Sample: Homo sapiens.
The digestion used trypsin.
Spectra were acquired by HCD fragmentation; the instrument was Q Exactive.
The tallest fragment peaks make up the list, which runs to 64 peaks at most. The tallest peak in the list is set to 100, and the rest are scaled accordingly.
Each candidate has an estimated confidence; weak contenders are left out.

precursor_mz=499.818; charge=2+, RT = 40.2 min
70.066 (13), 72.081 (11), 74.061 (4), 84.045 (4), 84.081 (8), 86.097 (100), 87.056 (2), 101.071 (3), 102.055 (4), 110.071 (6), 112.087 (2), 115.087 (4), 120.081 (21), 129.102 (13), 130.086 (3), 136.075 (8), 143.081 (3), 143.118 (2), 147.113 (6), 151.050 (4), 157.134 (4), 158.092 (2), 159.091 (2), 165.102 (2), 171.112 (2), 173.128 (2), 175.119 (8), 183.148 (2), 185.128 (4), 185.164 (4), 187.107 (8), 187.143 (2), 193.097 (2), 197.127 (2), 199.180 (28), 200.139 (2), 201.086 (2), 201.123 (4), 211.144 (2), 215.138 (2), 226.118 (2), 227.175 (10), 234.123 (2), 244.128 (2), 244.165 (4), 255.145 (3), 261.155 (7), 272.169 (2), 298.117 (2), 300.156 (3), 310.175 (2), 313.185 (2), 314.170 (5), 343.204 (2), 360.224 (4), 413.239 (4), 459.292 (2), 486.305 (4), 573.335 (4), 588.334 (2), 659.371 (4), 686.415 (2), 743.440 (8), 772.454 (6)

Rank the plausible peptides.
* IIIAEVVNK | fairly confident, 90%

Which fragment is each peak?
imm(L/I) (86.097) | a2 (199.180) | y1-H2O (129.102) | imm(V) (72.081) | b2 (227.175) | imm(K-NH3) (84.081) | y2 (261.155) | y7 (772.454) | y1 (147.113) | IAE internal (314.170) | imm(E-H2O) (84.045) | imm(E) (102.055) | y6 (659.371) | y3 (360.224) | IA internal (185.128) | IA-CO internal (157.134) | IAEV internal (413.239) | AEV internal (300.156) | y1-NH3 (130.086) | y4 (459.292) | y5 (588.334) | AE internal (201.086) | imm(N) (87.056) | y2-NH3 (244.128) | VVN internal (313.185)

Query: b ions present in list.
b2.

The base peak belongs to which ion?
That peak, m/z 86.097, is imm(L/I): the immonium ion of leucine or isoleucine.

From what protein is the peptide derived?
Unconventional myosin-Ib (MYO1B, O43795), residues 987 to 995.